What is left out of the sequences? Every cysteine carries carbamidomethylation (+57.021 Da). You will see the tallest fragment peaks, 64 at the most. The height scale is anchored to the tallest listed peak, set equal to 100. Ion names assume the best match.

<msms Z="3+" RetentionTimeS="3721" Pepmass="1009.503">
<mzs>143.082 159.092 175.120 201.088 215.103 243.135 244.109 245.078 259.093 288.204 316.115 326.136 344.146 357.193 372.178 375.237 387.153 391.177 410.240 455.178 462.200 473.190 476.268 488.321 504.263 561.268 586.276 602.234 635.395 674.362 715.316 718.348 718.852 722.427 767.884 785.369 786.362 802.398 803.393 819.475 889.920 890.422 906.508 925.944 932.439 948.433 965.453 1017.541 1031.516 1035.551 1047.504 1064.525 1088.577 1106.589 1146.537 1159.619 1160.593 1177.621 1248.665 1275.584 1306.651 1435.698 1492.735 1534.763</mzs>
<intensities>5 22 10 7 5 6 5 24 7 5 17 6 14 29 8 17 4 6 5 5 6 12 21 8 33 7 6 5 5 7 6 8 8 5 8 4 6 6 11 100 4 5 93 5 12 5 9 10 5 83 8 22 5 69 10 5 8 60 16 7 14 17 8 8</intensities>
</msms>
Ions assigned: 143.082 -> int. AA, 159.092 -> immonium W, 175.120 -> y1, 201.088 -> int. EA, 215.103 -> int. VD, 243.135 -> int. LE, 244.109 -> int. GW, 245.078 -> int. DE, 259.093 -> int. EE, 288.204 -> y2, 316.115 -> int. DEA, 326.136 -> int. EVD-H2O, 344.146 -> int. EVD, 357.193 -> b3, 372.178 -> int. LEE, 375.237 -> y3, 387.153 -> int. DEAA, 391.177 -> int. GWF, 410.240 -> y7++, 462.200 -> int. PSNY, 473.190 -> int. EEVD, 476.268 -> a4, 488.321 -> y4, 504.263 -> b4, 561.268 -> int. PSNYV, 635.395 -> y5, 722.427 -> y6, 785.369 -> b7-NH3, 802.398 -> b7, 819.475 -> y7, 906.508 -> y8, 948.433 -> b8-NH3, 965.453 -> b8, 1017.541 -> y9-H2O, 1031.516 -> y19++, 1035.551 -> y9, 1047.504 -> b9-NH3, 1064.525 -> b9, 1088.577 -> y10-H2O, 1106.589 -> y10, 1159.619 -> y11-H2O, 1248.665 -> y12, 1306.651 -> b11, 1435.698 -> b12, 1492.735 -> y14, 1534.763 -> b13
Ranking:
1) IGWFPSNYVLEEVDEAAAESPSFLSLR, near certain, 99%
Elemental formula: C139H204N32O44; Monoisotopic mass: 3025.4709 Da; Backbone bonds with an ion: 19 of 26; Species: Homo sapiens; Precursor neutral mass: 3025.487 Da; Order taken from the database: I1-W3, P5-N7, L10-E11, D14-E15

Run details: Material from Homo sapiens was analysed. The peptide ions were fragmented by HCD.